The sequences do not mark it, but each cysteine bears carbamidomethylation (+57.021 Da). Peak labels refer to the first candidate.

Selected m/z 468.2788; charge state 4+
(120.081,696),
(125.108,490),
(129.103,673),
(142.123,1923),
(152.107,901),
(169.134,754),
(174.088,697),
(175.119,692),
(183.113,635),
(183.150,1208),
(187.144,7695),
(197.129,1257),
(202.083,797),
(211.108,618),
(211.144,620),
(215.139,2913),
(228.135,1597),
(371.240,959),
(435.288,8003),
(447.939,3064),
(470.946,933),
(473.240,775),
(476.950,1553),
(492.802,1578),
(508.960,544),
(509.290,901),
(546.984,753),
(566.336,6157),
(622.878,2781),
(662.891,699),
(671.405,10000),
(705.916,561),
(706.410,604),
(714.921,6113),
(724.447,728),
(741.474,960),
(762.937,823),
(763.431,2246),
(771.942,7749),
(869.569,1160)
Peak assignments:
741.474: y6
371.240: y6^2
869.569: y7 +K
435.288: y7^2
492.802: y8^2 +D
566.336: y9^2 +F
622.878: y10^2 +I
671.405: y11^2 +P
447.939: y11^3
714.921: y12^2 +S
476.950: y12^3
771.942: y13^2 +N
215.139: b2 +LT
724.447: y6-17
662.891: y11-17^2
705.916: y12-18^2
706.410: y12-17^2
762.937: y13-18^2
763.431: y13-17^2
197.129: b2-18
187.144: a2
174.088: internal NS-28
183.150: internal PI-28
202.083: internal NS
211.144: internal PI
228.135: internal LN
473.240: internal PIFD
120.081: immonium F
Best hit: LTLNSPIFDKPLSRRL 0.99
Elemental formula: C85H144N24O23
Calculated mass: 1869.0836 Da
Intensity explained: 88%
Backbone bonds with an ion: 9 of 15
Source protein: Cyclin-dependent kinase 16 (CDK16, Q00536)
Residues the ladder does not order: L1-T2, P11-L16

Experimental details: Sample: Homo sapiens. Fragmented using HCD.